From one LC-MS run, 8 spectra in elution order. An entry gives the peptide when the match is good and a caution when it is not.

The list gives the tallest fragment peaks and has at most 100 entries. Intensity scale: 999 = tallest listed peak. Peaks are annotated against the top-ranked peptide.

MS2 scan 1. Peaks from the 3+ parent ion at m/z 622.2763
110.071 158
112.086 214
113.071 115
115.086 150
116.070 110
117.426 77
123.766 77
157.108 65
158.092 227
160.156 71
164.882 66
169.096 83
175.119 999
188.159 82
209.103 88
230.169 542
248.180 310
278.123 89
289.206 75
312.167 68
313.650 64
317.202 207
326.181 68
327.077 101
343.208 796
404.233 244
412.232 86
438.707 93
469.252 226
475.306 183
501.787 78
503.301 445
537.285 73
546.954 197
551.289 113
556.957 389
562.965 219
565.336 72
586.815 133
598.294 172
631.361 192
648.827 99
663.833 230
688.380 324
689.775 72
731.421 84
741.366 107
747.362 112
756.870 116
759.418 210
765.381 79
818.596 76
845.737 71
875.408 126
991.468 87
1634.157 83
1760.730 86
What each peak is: 175.12 y1 +R, 343.21 y3 +PA, 317.20 b1 +(+229.16)-S, 404.23 b2 +S, 503.30 b3 +V, 631.36 b4 +Q, 688.38 b5 +G, 759.42 b6 +A, 157.11 y1-H2O, 158.09 y1-NH3, 326.18 y3-NH3, 412.23 y4-H3PO4, 469.25 y5-H3PO4, 598.29 y6-H3PO4, 289.21 a1, 475.31 a3, 731.42 a6, 169.10 internal PA, 112.09 R-NH3 immonium, 230.17 cleaved tag
First choice: (+229.16)-SSVQGASS(+79.97)REGS(+79.97)PAR - 60%; alternatively (+229.16)-SSVQGAS(+79.97)SREGS(+79.97)PAR - 40%

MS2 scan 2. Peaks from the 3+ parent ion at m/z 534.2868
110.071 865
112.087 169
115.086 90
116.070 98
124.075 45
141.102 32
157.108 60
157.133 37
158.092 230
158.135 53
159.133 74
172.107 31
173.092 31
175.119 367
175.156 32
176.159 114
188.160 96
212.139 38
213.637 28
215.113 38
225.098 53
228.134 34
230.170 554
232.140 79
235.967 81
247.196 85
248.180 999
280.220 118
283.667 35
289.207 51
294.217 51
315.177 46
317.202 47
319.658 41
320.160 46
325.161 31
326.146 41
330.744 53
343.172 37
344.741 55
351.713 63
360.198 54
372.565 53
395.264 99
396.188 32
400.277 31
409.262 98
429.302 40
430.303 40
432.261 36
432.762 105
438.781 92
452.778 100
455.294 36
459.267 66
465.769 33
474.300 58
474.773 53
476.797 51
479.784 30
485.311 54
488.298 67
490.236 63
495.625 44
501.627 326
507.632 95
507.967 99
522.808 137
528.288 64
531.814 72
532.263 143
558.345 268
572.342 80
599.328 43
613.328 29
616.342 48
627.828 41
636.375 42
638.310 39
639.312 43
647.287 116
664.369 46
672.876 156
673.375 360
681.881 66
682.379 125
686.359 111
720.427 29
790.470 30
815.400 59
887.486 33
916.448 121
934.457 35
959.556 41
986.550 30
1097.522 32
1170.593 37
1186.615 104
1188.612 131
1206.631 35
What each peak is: 175.12 y1 +R, 232.14 y2 +G, 360.20 y3 +Q, 459.27 y4 +V, 294.22 b1 2+ +(+229.16)-K(+229.16), 344.74 b2 2+ +T, 409.26 b3 2+ +E, 452.78 b4 2+ +S, 488.30 b5 2+ +A, 157.11 y1-H2O, 158.09 y1-NH3, 215.11 y2-NH3, 343.17 y3-NH3, 599.33 y6-H3PO4, 686.36 y7-H3PO4, 815.40 y8-H3PO4, 916.45 y9-H3PO4, 479.78 b5-NH3 2+, 522.81 b6-H3PO4 2+, 572.34 b7-H3PO4 2+, 636.38 b8-H3PO4 2+, 501.63 precursor-H3PO4 3+, 528.29 precursor-H2O 3+, 112.09 R-NH3 immonium, 230.17 cleaved tag
First choice: (+229.16)-K(+229.16)TESAS(+79.97)VQGR - 99%
Chemical formula: C58[13C]8H116N17[15N]2O24P | Precursor mass error: -0.1 ppm | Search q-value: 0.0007 | Order not shown by the fragments: none

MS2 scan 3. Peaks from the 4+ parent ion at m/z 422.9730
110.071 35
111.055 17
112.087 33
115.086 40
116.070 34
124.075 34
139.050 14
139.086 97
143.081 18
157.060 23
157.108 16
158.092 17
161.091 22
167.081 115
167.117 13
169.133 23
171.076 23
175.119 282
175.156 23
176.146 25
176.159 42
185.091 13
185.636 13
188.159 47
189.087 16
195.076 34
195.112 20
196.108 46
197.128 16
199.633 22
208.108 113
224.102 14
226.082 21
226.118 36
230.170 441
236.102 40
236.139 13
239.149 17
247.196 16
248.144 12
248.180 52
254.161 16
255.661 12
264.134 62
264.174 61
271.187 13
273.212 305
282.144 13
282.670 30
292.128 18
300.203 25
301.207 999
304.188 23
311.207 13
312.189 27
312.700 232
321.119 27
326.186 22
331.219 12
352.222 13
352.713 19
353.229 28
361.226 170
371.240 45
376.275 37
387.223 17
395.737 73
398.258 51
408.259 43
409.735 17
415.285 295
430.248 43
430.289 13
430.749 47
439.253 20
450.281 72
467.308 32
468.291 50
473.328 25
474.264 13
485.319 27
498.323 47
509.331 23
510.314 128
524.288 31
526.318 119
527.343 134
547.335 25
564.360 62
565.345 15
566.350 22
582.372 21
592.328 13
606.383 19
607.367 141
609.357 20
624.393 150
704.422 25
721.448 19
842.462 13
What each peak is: 175.12 y1 +R, 331.22 y2 +R, 430.29 y3 +V, 527.34 y4 +P, 264.17 y4 2+, 624.39 y5 +P, 312.70 y5 2+, 721.45 y6 +P, 361.23 y6 2+, 301.21 b1 +(+229.16)-A, 398.26 b2 +P, 526.32 b3 +Q, 157.11 y1-H2O, 158.09 y1-NH3, 509.33 y4-H2O, 510.31 y4-NH3, 255.66 y4-NH3 2+, 607.37 y5-NH3, 304.19 y5-NH3 2+, 704.42 y6-NH3, 352.71 y6-NH3 2+, 395.74 y7-H3PO4 2+, 439.25 y8-H3PO4 2+, 609.36 b4-H2O, 273.21 a1, 498.32 a3, 161.09 internal TS-CO, 167.12 internal PP-CO, 169.13 internal PV-CO, 171.08 internal TS-H2O, 189.09 internal TS, 195.11 internal PP, 197.13 internal PV, 226.12 internal PQ, 353.23 internal PVR, 450.28 internal PPVR, 547.34 internal PPPVR, 112.09 R-NH3 immonium, 230.17 cleaved tag
First choice: (+229.16)-APQTSSS(+79.97)PPPVRR - 95%
Chemical formula: C66[13C]4H119N21[15N]O24P | Precursor mass error: +1.1 ppm | Order not shown by the fragments: T4-S7

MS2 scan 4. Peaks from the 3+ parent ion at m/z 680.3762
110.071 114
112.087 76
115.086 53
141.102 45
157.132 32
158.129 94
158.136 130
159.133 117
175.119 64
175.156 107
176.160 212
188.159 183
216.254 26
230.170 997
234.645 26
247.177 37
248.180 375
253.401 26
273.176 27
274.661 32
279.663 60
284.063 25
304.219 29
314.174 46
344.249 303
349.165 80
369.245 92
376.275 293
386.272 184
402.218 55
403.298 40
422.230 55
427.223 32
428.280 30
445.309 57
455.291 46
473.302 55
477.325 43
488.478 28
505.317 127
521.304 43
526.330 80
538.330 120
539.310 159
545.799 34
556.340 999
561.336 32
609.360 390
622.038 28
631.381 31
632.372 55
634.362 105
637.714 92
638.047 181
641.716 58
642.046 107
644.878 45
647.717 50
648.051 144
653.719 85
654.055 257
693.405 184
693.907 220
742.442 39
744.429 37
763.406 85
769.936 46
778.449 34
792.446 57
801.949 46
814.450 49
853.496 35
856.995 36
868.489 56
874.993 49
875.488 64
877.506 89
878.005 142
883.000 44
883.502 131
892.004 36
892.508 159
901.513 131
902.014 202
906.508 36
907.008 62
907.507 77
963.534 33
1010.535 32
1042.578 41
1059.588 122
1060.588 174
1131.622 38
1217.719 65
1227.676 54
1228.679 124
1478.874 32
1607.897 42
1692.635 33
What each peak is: 376.28 y1 +K(+229.16), 505.32 y2 +E, 634.36 y3 +E, 763.41 y4 +E, 1217.72 y6 +PK(+229.16), 609.36 y6 2+, 644.88 y7 2+ +A, 693.41 y8 2+ +P, 386.27 b1 +(+229.16)-R, 473.30 b2 +S, 778.45 y10-H3PO4 2+, 455.29 b2-H2O, 556.34 b3-H3PO4, 445.31 a2, 647.72 precursor-H3PO4 3+, 112.09 R-NH3 immonium, 230.17 cleaved tag, 693.91 y8 2+ M+1
First choice: (+229.16)-RST(+79.97)PAPK(+229.16)EEEK(+229.16) - 98%
Chemical formula: C77[13C]12H151N19[15N]3O29P | Precursor mass error: -0.0 ppm | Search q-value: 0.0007 | Order not shown by the fragments: P6-K7

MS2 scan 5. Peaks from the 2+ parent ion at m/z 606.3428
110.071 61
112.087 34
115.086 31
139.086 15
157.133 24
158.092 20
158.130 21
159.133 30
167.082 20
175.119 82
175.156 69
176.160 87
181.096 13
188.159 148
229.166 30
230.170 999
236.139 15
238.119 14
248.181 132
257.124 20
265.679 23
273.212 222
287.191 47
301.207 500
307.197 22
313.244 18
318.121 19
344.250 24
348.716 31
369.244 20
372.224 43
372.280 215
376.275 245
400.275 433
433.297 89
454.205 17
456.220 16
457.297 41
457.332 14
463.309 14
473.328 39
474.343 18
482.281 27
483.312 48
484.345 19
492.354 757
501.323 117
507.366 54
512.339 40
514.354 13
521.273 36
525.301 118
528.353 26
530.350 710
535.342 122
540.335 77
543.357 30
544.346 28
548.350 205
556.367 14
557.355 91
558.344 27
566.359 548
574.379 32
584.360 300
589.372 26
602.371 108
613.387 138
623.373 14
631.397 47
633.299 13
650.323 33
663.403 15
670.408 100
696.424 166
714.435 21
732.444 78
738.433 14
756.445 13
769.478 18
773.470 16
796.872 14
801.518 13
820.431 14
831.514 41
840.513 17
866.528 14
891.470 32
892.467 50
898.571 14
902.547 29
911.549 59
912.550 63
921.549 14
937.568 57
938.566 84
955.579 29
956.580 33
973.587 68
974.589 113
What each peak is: 376.28 y1 +K(+229.16), 433.30 y2 +G, 530.35 y3 +P, 301.21 b1 +(+229.16)-A, 400.28 b2 +V, 501.32 b3 +T, 512.34 y3-H2O, 613.39 y4-H3PO4, 307.20 y4-H3PO4 2+, 714.44 y5-H3PO4, 483.31 b3-H2O, 584.36 b4-H3PO4, 738.43 b6-H3PO4, 273.21 a1, 372.28 a2, 473.33 a3, 557.36 precursor-H3PO4 2+, 230.17 cleaved tag
First choice: (+229.16)-AVTT(+79.97)PGK(+229.16) - 98%
Chemical formula: C45[13C]8H93N10[15N]2O17P | Precursor mass error: -1.5 ppm | Order not shown by the fragments: none

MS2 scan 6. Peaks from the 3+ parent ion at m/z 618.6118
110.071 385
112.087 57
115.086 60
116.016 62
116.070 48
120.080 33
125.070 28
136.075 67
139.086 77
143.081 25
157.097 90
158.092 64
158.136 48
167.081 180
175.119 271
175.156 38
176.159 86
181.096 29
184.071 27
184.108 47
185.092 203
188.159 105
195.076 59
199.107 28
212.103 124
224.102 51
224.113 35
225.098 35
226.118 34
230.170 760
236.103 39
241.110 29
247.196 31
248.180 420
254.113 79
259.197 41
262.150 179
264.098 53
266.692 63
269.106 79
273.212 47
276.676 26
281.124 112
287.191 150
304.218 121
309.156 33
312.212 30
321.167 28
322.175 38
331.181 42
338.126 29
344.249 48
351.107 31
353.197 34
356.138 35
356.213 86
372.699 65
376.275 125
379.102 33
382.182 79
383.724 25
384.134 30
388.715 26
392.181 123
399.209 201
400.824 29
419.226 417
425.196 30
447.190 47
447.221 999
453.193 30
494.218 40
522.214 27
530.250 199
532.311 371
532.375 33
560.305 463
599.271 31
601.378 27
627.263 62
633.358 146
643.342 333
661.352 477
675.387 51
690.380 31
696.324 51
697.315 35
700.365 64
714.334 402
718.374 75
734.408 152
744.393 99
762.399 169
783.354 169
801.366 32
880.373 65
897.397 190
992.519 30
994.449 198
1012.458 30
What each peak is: 175.12 y1 +R, 262.15 y2 +S, 399.21 y3 +H, 530.25 y4 +M, 714.33 y6 +PS, 287.19 b1 +(+229.16)-G, 447.22 b2 +C(+57.02), 560.31 b3 +L, 661.35 b4 +T, 762.40 b5 +T, 158.09 y1-NH3, 382.18 y3-NH3, 599.27 y5-H2O, 696.32 y6-H2O, 783.35 y7-H3PO4, 392.18 y7-H3PO4 2+, 897.40 y8-H3PO4, 994.45 y9-H3PO4, 643.34 b4-H2O, 744.39 b5-H2O, 259.20 a1, 419.23 a2, 532.31 a3, 633.36 a4, 734.41 a5, 157.10 internal PS-CO, 167.08 internal PS-H2O, 181.10 internal TP-H2O, 184.11 internal PN-CO, 185.09 internal PS, 199.11 internal TP, 212.10 internal PN, 225.10 internal HS, 241.11 internal MH-CO, 269.11 internal MH, 338.13 internal SMH-H2O, 356.14 internal SMH, 379.10 internal PNS(+79.97), 453.19 internal PSMH, 110.07 H immonium, 112.09 R-NH3 immonium, 230.17 cleaved tag
First choice: (+229.16)-GC(+57.02)LTTPNS(+79.97)PSMHSR - 99%
Chemical formula: C69[13C]4H122N22[15N]O27PS2 | Precursor mass error: -1.5 ppm | Order not shown by the fragments: P6-S8, P9-S10

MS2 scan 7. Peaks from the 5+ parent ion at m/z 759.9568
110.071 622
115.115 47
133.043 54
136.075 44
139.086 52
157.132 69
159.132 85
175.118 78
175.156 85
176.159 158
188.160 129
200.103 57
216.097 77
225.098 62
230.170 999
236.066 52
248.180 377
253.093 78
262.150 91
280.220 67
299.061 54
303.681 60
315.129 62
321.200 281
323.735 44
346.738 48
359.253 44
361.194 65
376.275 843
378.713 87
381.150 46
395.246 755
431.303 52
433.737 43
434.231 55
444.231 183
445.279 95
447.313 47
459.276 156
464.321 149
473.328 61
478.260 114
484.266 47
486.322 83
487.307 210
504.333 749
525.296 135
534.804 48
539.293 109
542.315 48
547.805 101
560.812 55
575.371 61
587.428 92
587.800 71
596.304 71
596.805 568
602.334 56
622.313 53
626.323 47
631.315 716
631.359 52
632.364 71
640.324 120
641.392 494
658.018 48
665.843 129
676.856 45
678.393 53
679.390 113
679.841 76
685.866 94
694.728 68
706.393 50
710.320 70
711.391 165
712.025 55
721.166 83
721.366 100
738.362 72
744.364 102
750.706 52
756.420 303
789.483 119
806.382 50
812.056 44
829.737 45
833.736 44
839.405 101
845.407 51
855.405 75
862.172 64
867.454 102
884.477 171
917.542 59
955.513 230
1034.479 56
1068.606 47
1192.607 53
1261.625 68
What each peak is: 376.28 y1 +K(+229.16), 504.33 y2 +Q, 641.39 y3 +H, 321.20 y3 2+, 756.42 y4 +D, 378.71 y4 2+, 884.48 y5 +Q, 955.51 y6 +A, 478.26 y6 2+, 1068.61 y7 +I, 534.80 y7 2+, 685.87 y10 2+ +SSQ, 587.43 b1 +(+229.16)-K(+229.16), 789.48 b3 +SD, 395.25 b3 2+, 917.54 b5 +GA, 459.28 b5 2+, 539.29 b6 2+ +C(+57.02), 1192.61 b7 +D, 596.81 b7 2+, 359.25 y1-NH3, 486.32 y2-H2O, 487.31 y2-NH3, 867.45 y5-NH3, 433.74 y5-H2O 2+, 434.23 y5-NH3 2+, 676.86 y10-H2O 2+, 587.80 b7-H2O 2+, 1261.63 b8-H3PO4, 631.32 b8-H3PO4 2+, 679.84 b9-H3PO4 2+, 200.10 internal AQ, 216.10 internal SQ, 225.10 internal DH-CO, 253.09 internal DH, 315.13 internal AQD, 381.15 internal QDH, 602.33 internal DK(+229.16)E, 110.07 H immonium, 133.04 C(cam) immonium, 230.17 cleaved tag
First choice: (+229.16)-K(+229.16)SDGAC(+57.02)DS(+79.97)PSS(+79.97)DK(+229.16)ENSSQIAQDHQK(+229.16) - 40%; alternatively (+229.16)-K(+229.16)SDGAC(+57.02)DS(+79.97)PS(+79.97)SDK(+229.16)ENSSQIAQDHQK(+229.16) - 25%; alternatively (+229.16)-K(+229.16)SDGAC(+57.02)DS(+79.97)PSSDK(+229.16)ENSS(+79.97)QIAQDHQK(+229.16) - 20%; alternatively (+229.16)-K(+229.16)SDGAC(+57.02)DS(+79.97)PSSDK(+229.16)ENS(+79.97)SQIAQDHQK(+229.16) - 15%

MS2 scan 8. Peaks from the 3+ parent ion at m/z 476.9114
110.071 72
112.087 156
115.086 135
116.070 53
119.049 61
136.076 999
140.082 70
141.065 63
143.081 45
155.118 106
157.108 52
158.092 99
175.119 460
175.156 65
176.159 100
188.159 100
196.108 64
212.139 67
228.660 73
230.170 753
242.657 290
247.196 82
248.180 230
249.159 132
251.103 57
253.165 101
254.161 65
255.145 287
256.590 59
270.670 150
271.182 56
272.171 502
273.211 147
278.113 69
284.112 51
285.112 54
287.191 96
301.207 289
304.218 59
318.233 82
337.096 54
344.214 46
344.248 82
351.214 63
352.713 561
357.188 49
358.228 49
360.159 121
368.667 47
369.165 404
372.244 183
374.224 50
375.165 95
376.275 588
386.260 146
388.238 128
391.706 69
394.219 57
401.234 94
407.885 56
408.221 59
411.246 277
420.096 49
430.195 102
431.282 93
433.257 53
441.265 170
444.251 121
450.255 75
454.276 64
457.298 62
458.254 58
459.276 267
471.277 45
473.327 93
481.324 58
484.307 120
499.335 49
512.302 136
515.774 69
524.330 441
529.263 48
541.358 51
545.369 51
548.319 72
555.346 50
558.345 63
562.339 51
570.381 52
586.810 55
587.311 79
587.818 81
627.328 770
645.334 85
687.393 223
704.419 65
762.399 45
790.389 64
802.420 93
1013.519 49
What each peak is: 175.12 y1 +R, 272.17 y2 +P, 541.36 y4 +LR, 271.18 y4 2+, 704.42 y5 +Y, 352.71 y5 2+, 301.21 b1 +(+229.16)-A, 372.24 b2 +A, 157.11 y1-H2O, 158.09 y1-NH3, 254.16 y2-H2O, 255.15 y2-NH3, 411.25 y3-NH3, 524.33 y4-NH3, 687.39 y5-NH3, 802.42 y6-NH3, 515.77 y9-H3PO4 2+, 441.27 b3-H3PO4, 512.30 b4-H3PO4, 627.33 b5-H3PO4, 790.39 b6-H3PO4, 273.21 a1, 344.25 a2, 444.25 precursor-H3PO4 3+, 433.26 internal YLR, 112.09 R-NH3 immonium, 136.08 Y immonium, 230.17 cleaved tag
First choice: (+229.16)-AAS(+79.97)ADYLRPR - 99%
Chemical formula: C56[13C]4H99N17[15N]O20P | Precursor mass error: -0.1 ppm | Order not shown by the fragments: S3-D5, L7-R8

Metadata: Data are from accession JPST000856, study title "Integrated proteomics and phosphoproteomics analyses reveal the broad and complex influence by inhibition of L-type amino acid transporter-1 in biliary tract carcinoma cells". This one is from Homo sapiens. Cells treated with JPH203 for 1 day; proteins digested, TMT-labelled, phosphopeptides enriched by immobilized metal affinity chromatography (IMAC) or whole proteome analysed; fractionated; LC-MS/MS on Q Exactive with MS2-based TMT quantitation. Experimental condition: strain: KKU-213; material: biliary tract cancer cells; extract: IMAC phosphopeptide enrichment. Proteins were cut into peptides with trypsin. Instrument for these spectra: Q Exactive.